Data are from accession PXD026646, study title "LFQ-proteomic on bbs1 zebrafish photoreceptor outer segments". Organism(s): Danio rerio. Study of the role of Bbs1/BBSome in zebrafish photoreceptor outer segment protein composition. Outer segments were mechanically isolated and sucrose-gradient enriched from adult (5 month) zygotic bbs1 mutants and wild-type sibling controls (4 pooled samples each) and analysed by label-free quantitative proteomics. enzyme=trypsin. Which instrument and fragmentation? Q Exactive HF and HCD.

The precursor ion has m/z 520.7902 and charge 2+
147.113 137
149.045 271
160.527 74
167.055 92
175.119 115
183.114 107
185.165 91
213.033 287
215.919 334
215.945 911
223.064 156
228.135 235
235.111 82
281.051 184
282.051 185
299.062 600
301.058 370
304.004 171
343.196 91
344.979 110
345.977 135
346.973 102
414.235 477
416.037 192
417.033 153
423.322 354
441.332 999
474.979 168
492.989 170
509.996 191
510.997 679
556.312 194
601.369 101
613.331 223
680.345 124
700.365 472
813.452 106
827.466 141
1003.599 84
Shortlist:
* GAVLSGPPGTGK - 90%
Bond coverage: 5 of 11
Protein: Mitochondrial inner membrane m-AAA protease component AFG3L1 (afg3l1, E7F6D6)
Position in protein: 295-306
Taxon: Danio rerio
Fragment matches:
| m/z | ion |
|---|---|
| 147.113 | y1 |
| 228.135 | b3 |
| 556.312 | y6 |
| 613.331 | y7 |
| 700.365 | y8 |
| 813.452 | y9 |